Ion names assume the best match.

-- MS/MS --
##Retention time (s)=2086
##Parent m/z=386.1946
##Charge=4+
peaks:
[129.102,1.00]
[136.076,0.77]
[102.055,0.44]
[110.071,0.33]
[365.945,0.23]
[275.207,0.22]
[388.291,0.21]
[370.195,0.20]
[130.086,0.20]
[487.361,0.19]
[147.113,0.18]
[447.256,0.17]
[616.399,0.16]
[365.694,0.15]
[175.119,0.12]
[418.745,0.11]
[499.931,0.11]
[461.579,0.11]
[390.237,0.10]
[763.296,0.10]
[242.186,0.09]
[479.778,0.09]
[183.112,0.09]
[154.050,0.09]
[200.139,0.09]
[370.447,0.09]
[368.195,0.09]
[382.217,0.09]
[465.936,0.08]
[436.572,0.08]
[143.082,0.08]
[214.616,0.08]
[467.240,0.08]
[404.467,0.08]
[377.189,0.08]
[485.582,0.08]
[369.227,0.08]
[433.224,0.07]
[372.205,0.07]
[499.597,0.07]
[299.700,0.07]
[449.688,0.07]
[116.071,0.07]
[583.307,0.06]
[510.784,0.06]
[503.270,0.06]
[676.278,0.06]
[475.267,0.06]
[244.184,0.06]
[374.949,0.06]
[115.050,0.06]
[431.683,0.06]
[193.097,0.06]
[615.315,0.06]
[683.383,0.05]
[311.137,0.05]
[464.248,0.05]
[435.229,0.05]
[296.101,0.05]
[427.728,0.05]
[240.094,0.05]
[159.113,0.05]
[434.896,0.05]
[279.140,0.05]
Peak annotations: 147.113 -> y1; 275.207 -> y2; 388.291 -> y3; 487.361 -> y4; 244.184 -> y4²⁺; 616.399 -> y5; 390.237 -> y6²⁺; 418.745 -> y7²⁺; 447.256 -> y8²⁺; 436.572 -> y11³⁺; 485.582 -> y12³⁺; 763.296 -> b7; 129.102 -> y1-H2O; 130.086 -> y1-NH3; 299.700 -> y5-H2O²⁺; 503.270 -> y9-NH3²⁺; 370.195 -> precursor-CH4SO⁴⁺; 102.055 -> Imm-E; 136.076 -> Imm-Y; 370.447 -> precursor-CH4SO⁴⁺ iso1
Match: SM[Oxidation]REEGGYEVIKK
Assignment confidence: very high
Monoisotopic mass: 1540.7555 Da
Error: -4.0 ppm
Bond coverage: 10 of 12
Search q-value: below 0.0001
Precursor neutral mass: 1540.749 Da

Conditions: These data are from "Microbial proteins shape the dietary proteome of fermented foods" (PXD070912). The sample: material: tempeh; extract: SDS lysate, S-Trap tryptic peptides. The sample was digested using trypsin. The fragmentation method was HCD, and the measurements were made on Orbitrap Exploris 480.